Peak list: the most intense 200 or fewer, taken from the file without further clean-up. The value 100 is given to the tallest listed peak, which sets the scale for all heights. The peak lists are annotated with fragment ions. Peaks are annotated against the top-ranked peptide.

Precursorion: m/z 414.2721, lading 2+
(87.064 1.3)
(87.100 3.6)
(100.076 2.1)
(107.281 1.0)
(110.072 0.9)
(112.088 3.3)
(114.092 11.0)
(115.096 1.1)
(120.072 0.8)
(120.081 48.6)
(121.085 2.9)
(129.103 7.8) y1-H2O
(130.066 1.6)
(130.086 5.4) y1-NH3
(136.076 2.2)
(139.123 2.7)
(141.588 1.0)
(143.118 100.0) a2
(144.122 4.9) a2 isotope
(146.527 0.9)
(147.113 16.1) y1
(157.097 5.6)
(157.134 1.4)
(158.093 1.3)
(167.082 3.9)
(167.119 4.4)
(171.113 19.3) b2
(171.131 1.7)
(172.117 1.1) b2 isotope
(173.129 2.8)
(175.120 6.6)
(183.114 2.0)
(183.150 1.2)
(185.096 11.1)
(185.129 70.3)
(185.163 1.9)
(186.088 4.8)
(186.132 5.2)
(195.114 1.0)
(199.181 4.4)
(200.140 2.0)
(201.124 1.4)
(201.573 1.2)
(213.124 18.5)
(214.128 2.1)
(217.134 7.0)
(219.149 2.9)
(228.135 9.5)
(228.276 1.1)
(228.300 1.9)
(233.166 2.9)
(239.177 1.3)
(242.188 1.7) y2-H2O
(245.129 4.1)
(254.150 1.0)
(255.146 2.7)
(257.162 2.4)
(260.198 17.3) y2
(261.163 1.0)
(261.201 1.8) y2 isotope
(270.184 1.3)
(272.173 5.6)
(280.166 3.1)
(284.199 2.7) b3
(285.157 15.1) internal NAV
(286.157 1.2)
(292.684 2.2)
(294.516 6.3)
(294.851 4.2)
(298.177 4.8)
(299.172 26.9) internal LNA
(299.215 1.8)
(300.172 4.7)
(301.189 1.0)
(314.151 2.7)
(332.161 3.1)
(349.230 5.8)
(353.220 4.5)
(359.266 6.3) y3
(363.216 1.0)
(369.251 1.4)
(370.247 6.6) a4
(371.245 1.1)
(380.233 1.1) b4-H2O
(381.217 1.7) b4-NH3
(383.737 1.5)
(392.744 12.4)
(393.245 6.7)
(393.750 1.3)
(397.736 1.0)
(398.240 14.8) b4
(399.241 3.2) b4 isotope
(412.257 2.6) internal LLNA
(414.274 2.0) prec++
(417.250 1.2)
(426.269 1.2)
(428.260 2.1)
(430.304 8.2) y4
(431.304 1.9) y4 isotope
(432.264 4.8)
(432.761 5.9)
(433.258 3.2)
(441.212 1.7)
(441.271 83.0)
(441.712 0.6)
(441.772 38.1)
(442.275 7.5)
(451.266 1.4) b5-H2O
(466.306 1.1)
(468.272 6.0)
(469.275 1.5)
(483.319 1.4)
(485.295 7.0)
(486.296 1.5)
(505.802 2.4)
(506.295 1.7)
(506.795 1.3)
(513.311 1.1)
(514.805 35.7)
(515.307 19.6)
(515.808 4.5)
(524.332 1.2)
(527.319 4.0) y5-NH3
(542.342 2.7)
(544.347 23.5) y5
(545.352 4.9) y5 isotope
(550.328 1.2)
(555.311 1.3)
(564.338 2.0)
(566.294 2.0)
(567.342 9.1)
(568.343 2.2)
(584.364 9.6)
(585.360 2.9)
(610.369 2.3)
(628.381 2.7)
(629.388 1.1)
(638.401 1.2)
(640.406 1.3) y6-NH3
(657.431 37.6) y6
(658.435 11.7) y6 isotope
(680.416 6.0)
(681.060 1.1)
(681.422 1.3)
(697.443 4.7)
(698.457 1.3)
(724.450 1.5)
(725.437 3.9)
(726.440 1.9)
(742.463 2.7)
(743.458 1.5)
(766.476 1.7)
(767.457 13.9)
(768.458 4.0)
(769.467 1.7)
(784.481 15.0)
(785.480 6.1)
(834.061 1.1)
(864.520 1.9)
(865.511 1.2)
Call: GLLNAVIK (99%)
PTMs: none
Elemental formula: C38H70N10O10
Precursor error: +2.4 ppm
Matched intensity: 33%
Backbone bonds with an ion: 6 of 7
Source protein: Mitochondrial cytochrome c oxidase subunit VIc/VIIs domain-containing protein (A0A8R1WK62)
Location: 17-24
Organism: Bombyx mori
Neutral mass: 826.530 Da

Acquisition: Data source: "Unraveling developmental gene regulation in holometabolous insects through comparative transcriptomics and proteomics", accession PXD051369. Biological source: Bombyx mori. The sample: material: whole animal; time: pupa, day 3 post-pupation; stage: pupa. The sample was digested using trypsin. Mass spectrometer: Orbitrap Exploris 480. Fragmentation method: HCD.